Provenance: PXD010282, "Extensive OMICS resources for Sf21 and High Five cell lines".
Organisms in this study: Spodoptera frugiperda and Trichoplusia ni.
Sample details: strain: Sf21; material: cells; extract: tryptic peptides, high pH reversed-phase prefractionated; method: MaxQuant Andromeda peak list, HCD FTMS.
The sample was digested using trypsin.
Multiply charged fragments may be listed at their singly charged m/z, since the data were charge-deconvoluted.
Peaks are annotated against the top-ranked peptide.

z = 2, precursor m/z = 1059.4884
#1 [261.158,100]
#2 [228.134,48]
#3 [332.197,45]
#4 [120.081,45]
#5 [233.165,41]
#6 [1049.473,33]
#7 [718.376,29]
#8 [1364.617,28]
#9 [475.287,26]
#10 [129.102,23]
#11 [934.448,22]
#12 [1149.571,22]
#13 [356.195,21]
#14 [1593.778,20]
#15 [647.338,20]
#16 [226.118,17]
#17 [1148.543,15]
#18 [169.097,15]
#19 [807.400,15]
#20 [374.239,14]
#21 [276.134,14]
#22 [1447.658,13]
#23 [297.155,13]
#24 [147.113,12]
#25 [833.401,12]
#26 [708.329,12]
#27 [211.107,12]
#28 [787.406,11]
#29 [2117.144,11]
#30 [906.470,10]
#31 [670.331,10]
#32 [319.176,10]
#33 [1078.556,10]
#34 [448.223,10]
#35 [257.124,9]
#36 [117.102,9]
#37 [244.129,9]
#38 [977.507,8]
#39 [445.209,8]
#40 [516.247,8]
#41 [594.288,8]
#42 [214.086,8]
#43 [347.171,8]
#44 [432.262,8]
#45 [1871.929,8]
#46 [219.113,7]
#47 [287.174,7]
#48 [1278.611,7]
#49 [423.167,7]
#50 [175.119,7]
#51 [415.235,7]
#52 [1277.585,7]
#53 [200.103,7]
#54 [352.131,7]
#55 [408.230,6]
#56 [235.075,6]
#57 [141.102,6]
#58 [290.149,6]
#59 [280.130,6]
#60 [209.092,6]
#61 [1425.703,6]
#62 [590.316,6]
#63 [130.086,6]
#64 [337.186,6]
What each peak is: y1 +K = 147.113, y3 +LN = 374.239, y4 +T = 475.287, y5 +D = 590.316, y6 +G = 647.338, y7 +A = 718.376, y8 +D = 833.401, y9 +T = 934.448, y10 +D = 1049.473, y11 +V = 1148.543, y12 +E = 1277.585, y13 +S = 1364.617, b2 +LF = 261.158, b3 +A = 332.197, y1-H2O = 129.102, y1-NH3 = 130.086, y2-NH3 = 244.129, y14-CH4SO = 1447.658, a2 = 233.165, internal AAG = 200.103, internal FA = 219.113, internal LN = 228.134, internal M(+15.99)S = 235.075, internal AGF = 276.134, internal FAA = 290.149, internal FAAG = 347.171, internal GFM(+15.99) = 352.131, internal AGFM(+15.99) = 423.167, F immonium = 120.081
Ranking:
1) LFAAGFM(+15.99)SEVDTDAGDTLNK (prob. 99%)
Precursor error: -0.0 ppm | Share of listed intensity explained: 63% | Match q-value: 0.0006 | Neutral mass: 2116.962 Da